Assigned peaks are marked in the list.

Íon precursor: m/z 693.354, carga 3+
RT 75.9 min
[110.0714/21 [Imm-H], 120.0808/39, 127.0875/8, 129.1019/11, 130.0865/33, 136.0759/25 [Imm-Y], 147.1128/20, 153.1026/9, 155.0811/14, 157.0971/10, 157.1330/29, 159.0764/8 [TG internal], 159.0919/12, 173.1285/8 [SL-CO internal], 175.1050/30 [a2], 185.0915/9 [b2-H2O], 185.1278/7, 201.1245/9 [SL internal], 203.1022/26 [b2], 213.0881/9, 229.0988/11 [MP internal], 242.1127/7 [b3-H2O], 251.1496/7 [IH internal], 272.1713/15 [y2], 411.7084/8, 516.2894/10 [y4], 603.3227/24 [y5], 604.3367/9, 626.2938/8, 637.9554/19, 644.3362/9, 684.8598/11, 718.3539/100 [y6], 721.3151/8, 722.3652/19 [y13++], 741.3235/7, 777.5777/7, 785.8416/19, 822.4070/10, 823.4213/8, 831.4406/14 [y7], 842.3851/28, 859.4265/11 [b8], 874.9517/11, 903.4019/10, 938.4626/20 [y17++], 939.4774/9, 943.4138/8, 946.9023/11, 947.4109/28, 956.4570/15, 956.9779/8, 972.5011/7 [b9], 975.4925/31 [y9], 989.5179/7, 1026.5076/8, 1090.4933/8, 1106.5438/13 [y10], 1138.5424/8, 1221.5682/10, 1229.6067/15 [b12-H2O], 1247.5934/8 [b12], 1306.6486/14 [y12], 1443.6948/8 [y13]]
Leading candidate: TTGYVIHSLMGSIN[Deamidated]SIMPR (high)
Chemical formula: C90H148N24O28S2
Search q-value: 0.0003
Taxon: Mus musculus
Observed mass: 2077.040 Da

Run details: Species of origin: Mus musculus. Peptides were generated by digestion with trypsin. MS instrument: Orbitrap Exploris 480 | fragmentation: HCD.